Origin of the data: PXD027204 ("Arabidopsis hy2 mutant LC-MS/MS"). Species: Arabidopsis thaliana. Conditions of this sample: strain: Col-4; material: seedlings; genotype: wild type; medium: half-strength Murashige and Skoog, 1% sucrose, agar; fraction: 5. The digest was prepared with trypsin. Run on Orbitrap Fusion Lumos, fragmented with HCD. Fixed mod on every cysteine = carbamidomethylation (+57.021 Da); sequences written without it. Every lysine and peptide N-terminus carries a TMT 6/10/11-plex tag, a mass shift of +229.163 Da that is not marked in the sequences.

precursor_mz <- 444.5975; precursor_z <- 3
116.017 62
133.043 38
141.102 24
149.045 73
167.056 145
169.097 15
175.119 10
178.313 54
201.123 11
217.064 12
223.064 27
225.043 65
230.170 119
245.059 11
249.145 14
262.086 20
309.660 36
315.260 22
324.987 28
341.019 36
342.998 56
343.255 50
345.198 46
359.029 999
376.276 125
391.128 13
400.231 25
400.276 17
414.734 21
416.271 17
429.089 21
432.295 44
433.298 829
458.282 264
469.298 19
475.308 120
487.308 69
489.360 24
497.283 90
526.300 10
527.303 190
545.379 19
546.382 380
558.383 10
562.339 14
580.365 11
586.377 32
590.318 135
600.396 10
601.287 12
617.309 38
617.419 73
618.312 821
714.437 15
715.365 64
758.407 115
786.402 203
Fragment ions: 376.28 y_1 +K; 433.30 y_2 +G; 546.38 y_3 +I; 617.42 y_4 +A; 343.26 b_1 +L; 458.28 b_2 +D; 618.31 b_3 +C; 715.37 b_4 +P; 786.40 b_5 +A; 416.27 y_2-NH3; 600.40 y_4-NH3; 315.26 a_1; 590.32 a_3; 758.41 a_5; 141.10 int. PA-CO; 169.10 int. PA; 133.04 immonium C(cam); 230.17 intact tag
Interpretation: LDCPAIGK (high, 99%)
Modified residues: only the fixed ones
Chemical formula: C53[13C]8H104N12[15N]2O16S
Monoisotopic mass: 1330.7685 Da
Precursor mass error: +1.7 ppm
Intensity explained: 57%
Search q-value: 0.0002
Order not shown by the fragments: none